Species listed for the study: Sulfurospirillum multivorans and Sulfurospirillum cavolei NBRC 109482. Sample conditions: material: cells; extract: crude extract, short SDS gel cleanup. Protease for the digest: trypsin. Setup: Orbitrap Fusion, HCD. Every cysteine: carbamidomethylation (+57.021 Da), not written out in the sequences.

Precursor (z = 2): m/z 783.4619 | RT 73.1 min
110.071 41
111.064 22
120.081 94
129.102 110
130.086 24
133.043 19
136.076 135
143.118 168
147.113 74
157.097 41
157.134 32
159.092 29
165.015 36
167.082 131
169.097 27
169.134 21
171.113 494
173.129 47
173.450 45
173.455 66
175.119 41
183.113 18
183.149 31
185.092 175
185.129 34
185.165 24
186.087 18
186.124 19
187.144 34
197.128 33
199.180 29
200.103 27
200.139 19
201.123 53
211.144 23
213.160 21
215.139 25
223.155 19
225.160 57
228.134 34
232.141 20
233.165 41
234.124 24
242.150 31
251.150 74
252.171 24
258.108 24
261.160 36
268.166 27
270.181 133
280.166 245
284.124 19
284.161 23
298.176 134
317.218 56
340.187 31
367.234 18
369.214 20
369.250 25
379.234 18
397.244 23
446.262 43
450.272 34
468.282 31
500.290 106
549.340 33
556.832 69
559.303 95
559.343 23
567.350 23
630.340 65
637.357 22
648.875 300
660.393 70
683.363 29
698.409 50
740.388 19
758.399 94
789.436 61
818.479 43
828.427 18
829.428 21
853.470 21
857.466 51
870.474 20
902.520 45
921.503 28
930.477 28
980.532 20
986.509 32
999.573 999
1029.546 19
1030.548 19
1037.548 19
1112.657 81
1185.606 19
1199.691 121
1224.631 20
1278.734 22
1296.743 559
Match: AVVPSLPLETIEGLK, 99%
Mods: none
Order taken from the database: A1-V2, G13-L14
Annotated peaks:
129.102 y1-H2O
130.086 y1-NH3
143.118 a2
147.113 y1
157.097 int(PS-CO)
167.082 int(PS-H2O)
169.134 int(VP-CO)
171.113 b2
173.129 int(SL-CO)
183.113 int(SL-H2O)
183.149 int(LP-CO)
185.092 int(PS)
187.144 int(TI-CO)
197.128 int(VP)
201.123 int(SL)
211.144 int(LP)
215.139 int(TI)
252.171 b3-H2O
270.181 b3
280.166 int(PSL-H2O)
284.161 int(VPS)
298.176 int(PSL)
317.218 y3
340.187 int(PLE)
367.234 b4
397.244 int(VPSL)
446.262 y4
500.290 y9++
549.340 b6-H2O
556.832 y10++
559.343 y5
567.350 b6
637.357 int(PSLPLE)
648.875 y12++
660.393 y6
683.363 int(PLETIE)
698.409 y13++
789.436 y7
902.520 y8
999.573 y9
1112.657 y10
1199.691 y11
1278.734 y12-H2O
1296.743 y12